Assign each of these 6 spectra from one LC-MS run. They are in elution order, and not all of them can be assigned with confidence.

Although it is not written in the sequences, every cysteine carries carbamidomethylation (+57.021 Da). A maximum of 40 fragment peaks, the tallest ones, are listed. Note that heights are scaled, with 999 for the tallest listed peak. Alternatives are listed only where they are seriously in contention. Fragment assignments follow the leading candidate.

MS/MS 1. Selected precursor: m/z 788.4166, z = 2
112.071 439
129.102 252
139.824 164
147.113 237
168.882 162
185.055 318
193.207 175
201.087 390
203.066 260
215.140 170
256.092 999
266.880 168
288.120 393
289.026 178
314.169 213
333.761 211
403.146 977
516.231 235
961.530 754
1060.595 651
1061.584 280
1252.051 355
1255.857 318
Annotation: y1 +K at 147.113, y9 at 961.530, y10 +V at 1060.595, b2 +DS at 203.066, b4 +AE at 403.146, b5 +I at 516.231, y1-H2O at 129.102, b2-H2O at 185.055, b3-H2O at 256.092, int. AE at 201.087, int. SAE at 288.120, int. AEI at 314.169
Best candidate: DSAEIVGLSNSEVKK (90%)
Modifications: none; Bond coverage: 5 of 14

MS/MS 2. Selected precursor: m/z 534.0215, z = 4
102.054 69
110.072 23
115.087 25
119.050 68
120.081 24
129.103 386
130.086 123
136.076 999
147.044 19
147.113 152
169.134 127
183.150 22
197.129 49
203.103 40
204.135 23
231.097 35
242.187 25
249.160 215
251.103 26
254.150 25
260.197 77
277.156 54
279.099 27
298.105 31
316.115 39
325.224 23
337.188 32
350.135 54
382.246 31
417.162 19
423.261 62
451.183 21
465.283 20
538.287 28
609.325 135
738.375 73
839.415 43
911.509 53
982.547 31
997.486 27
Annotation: y1 +K at 147.113, y2 +G at 204.135, b8 at 911.509, b9 +A at 982.547, y1-H2O at 129.103, y1-NH3 at 130.086, immonium E at 102.054, immonium H at 110.072, immonium Y at 136.076
Best candidate: KGVIYVHNAPLYEENSDGK (60%)
Apparently also in the isolation window: YLKPVGTTEADYIK/3 at m/z 533.29, with y2 at 260.197, b2 at 277.156, y3 at 423.261, y4 at 538.287, y5 at 609.325, y7 at 839.415, y9 at 997.486

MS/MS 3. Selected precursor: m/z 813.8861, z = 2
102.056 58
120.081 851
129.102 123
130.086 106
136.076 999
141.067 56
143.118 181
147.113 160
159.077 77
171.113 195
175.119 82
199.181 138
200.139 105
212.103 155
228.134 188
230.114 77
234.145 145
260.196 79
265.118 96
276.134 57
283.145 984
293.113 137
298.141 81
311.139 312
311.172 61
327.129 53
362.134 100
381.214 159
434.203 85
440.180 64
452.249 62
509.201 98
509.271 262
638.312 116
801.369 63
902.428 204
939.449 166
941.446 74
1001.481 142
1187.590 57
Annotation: y1 +K at 147.113, y2 +S at 234.145, y3 +F at 381.214, y4 +A at 452.249, y5 +G at 509.271, y6 +E at 638.312, y7 +Y at 801.369, y8 +T at 902.428, y9 +V at 1001.481, y11 +SV at 1187.590, b2 +FY at 311.139, b3 +E at 440.180, y1-H2O at 129.102, y1-NH3 at 130.086, b4-H2O at 509.201, a2 at 283.145, int. TY at 265.118, int. GAF at 276.134, int. YE at 293.113, immonium E at 102.056, immonium F at 120.081, immonium Y at 136.076
Best candidate: FYESVVTYEGAFSK (99%)
Modifications: none; Bond coverage: 11 of 13

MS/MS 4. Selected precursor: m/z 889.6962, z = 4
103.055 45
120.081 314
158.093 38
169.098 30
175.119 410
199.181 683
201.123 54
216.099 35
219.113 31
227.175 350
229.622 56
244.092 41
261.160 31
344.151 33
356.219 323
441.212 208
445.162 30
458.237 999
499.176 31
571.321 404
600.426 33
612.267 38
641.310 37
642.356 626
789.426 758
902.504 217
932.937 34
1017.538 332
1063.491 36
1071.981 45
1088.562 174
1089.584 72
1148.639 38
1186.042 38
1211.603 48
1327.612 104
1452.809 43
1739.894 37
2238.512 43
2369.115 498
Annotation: y1 +R at 175.119, y4 +PAD at 458.237, y4++ at 229.622, y5 +I at 571.321, y6 +A at 642.356, y7 +F at 789.426, y8 +L at 902.504, y9 +D at 1017.538, y10 +A at 1088.562, b2 +LI at 227.175, b3 +E at 356.219, b22 at 2369.115, y1-NH3 at 158.093, y4-NH3 at 441.212, a2 at 199.181, int. PA at 169.098, int. QD-CO at 216.099, int. AF at 219.113, int. QD at 244.092, int. LF at 261.160, immonium F at 120.081
Best candidate: LIEVGAFDHLDKIDATDASNQDVADLFAIPADR (90%)
Modifications: none; Bond coverage: 11 of 32

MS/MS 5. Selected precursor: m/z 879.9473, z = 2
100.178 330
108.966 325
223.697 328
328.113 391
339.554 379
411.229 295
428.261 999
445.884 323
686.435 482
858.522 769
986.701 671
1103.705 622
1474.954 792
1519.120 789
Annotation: y4 at 428.261, y8 at 858.522, b3 +[-17.0265]-QTD at 328.113, y4-NH3 at 411.229
Best candidate: [-17.0265]-QTDSQMNIAVFLPGVR (60%)

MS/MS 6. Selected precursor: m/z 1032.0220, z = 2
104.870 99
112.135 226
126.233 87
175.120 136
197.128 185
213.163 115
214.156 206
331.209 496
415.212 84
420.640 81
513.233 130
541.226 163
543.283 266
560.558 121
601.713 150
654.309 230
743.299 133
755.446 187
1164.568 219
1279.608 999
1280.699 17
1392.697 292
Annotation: y1 +R at 175.120, y3 +GV at 331.209, y5 +PD at 543.283, y7 +IV at 755.446, y10 +FMM at 1164.568, y11 +D at 1279.608, y12 +I at 1392.697, b5-NH3 at 541.226, b6-NH3 at 654.309, a2 at 214.156, int. VP at 197.128
Best candidate: QLSDNLIDFMMIVPDGVR (90%)
Modifications: none; Bond coverage: 7 of 17

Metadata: Sample conditions: organism: Treponema pedis; material: cell pellet. The digestion used trypsin. These spectra were measured on Q Exactive.